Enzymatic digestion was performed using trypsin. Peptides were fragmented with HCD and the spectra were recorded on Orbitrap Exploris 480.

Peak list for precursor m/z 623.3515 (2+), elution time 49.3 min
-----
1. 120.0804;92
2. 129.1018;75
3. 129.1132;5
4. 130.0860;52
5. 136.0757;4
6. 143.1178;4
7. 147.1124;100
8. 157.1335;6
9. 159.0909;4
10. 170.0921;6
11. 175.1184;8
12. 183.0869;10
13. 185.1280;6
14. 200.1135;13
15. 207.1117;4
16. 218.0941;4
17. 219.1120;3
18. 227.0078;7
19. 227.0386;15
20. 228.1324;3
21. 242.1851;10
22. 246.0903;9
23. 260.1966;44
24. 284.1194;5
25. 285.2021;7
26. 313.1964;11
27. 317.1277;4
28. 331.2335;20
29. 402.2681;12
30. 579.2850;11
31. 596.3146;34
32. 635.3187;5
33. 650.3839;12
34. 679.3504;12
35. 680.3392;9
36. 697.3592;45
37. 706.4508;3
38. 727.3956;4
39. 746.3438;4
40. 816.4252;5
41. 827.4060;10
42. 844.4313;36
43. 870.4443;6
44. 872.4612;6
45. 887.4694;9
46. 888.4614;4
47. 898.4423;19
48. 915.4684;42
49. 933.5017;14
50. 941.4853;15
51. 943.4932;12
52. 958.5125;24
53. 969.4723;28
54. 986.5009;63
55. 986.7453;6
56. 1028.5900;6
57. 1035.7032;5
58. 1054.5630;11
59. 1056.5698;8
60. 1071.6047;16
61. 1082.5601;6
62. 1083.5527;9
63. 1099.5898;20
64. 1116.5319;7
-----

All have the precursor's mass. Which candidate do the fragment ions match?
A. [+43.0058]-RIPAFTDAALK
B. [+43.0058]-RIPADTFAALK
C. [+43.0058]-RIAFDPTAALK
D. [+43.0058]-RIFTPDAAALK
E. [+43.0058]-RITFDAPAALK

B: [+43.0058]-RIPADTFAALK.

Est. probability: 0.90
Fragment annotation:
120.0804,immonium F
129.1018,y1-H2O
129.1132,immonium R
130.0860,y1-NH3
147.1124,y1
157.1335,internal AL-CO
185.1280,internal AL
200.1135,b1
219.1120,internal FA
242.1851,y2-H2O
260.1966,y2
285.2021,a2
313.1964,b2
331.2335,y3
402.2681,y4
579.2850,b5-NH3
596.3146,b5
650.3839,y6
679.3504,b6-H2O
680.3392,b6-NH3
697.3592,b6
827.4060,b7-NH3
844.4313,b7
887.4694,a8
898.4423,b8-NH3
915.4684,b8
933.5017,y9
958.5125,a9
969.4723,b9-NH3
986.5009,b9
1028.5900,y10-H2O
1082.5601,b10-NH3
1099.5898,b10